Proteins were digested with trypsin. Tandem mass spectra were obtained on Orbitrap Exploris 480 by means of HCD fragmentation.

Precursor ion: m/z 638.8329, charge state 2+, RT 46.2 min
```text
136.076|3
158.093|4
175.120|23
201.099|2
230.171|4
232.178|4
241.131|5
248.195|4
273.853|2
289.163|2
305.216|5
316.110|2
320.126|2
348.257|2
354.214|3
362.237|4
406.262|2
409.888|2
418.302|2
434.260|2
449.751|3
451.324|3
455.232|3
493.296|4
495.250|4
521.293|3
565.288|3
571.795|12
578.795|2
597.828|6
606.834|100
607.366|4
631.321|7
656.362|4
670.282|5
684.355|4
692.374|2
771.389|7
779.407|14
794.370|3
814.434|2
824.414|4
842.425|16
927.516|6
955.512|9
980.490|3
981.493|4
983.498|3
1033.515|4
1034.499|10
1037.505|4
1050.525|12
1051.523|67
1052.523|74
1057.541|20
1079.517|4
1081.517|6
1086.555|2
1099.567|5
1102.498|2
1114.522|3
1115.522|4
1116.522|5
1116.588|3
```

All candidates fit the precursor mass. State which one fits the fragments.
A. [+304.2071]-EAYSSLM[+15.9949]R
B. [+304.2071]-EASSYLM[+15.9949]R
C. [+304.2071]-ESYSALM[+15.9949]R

It is C, [+304.2071]-ESYSALM[+15.9949]R. Matches (b and y ions) = 4 for A, 4 for B and 7 for C.

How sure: 99%
Annotated peaks: y1 175.120, b1 434.260, b2 521.293, b3 684.355, b4 771.389, b5 842.425, b6 955.512, y1-NH3 158.093, y6-CH4SO 692.374, y7-CH4SO 779.407, b5-H2O 824.414, a1 406.262, a2 493.296, a3 656.362, a5 814.434, a6 927.516, precursor-CH4SO^2 606.834, immonium Y 136.076, intact tag 305.216